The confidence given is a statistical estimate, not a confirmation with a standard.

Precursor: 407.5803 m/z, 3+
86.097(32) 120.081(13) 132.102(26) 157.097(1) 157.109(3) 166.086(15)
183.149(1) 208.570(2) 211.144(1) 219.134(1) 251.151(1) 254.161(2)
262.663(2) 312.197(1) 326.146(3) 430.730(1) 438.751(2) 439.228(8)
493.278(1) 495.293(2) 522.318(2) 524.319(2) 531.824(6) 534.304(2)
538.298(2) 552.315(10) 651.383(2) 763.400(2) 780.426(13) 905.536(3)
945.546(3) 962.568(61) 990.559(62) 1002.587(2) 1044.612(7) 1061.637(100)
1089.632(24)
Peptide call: RPSPWRPLVL
How sure: 0.90
PTMs: none | Monoisotopic mass: 1219.7190 Da | Intensity explained: 77% | Protein match: Cysteine protease ATG4B (ATG4B, Q9Y4P1) | Position in protein: 215-224 | Measured neutral mass: 1219.719 Da | Order taken from the database: R1-P2, S3-R6, P7-L8
Annotation:
ion	m/z
imm. L/I	86.097
y1	132.102
b2	254.161
b7-NH3^2	430.730
b6-NH3	763.400
b6	780.426
a8	962.568
b8	990.559
a9	1061.637
b9	1089.632

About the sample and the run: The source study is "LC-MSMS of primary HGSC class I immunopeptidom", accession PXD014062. This one is from Homo sapiens. Recorded for this sample: material: ovarian tumor tissue; clinical group: high-grade serous ovarian carcinoma; extract: MHC class I immunoprecipitated peptides (W6/32). Enzyme field: none; sample not digested. What were the spectra measured on? Q Exactive HF.